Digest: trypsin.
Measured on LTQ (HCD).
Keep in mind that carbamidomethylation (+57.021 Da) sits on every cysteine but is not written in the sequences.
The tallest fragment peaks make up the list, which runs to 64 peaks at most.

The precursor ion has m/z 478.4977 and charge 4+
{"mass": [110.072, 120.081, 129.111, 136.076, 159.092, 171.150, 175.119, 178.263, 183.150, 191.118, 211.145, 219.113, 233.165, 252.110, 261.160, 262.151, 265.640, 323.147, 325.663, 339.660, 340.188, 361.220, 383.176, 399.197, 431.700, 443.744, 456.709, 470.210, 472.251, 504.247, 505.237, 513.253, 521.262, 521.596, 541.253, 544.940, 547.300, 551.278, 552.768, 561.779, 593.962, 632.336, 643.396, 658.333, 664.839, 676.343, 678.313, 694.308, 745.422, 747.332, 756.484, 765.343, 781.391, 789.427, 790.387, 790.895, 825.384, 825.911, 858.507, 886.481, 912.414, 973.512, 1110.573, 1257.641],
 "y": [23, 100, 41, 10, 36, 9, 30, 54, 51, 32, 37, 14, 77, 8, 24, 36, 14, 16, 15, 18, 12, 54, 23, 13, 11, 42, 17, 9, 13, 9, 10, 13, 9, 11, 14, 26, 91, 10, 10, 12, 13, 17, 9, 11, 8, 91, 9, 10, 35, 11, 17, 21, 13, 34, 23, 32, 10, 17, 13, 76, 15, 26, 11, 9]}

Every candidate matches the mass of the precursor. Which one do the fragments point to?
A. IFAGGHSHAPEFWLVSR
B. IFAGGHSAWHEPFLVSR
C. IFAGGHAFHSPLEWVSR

C, namely IFAGGHAFHSPLEWVSR. The counts of b and y ions that match are 8 for A, 7 for B and 17 for C.

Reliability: secure, 99%
Peak assignments: 120.081 [F immonium] | 547.300 [y4] | 676.343 [y5] | 233.165 [a2] | 886.481 [y7] | 361.220 [y3] | 183.150 [int PL-28] | 443.744 [y7^2] | 211.145 [int PL] | 262.151 [y2] | 159.092 [W immonium] | 789.427 [y6] | 790.895 [y14^2 iso1] | 191.118 [int FA-28] | 175.119 [y1] | 973.512 [y8] | 261.160 [b2] | 790.387 [y14^2] | 110.072 [H immonium] | 825.911 [y15^2] | 323.147 [int AGGH] | 265.640 [y4-17^2] | 219.113 [int FA] | 513.253 [b10^2] | 781.391 [y14-18^2] | 340.188 [int PLE] | 561.779 [b11^2] | 658.333 [y5-18] | 1110.573 [y9] | 552.768 [b11-18^2] | 504.247 [b10-18^2] | 1257.641 [y10] | 252.110 [int GGH] | 664.839 [y11^2]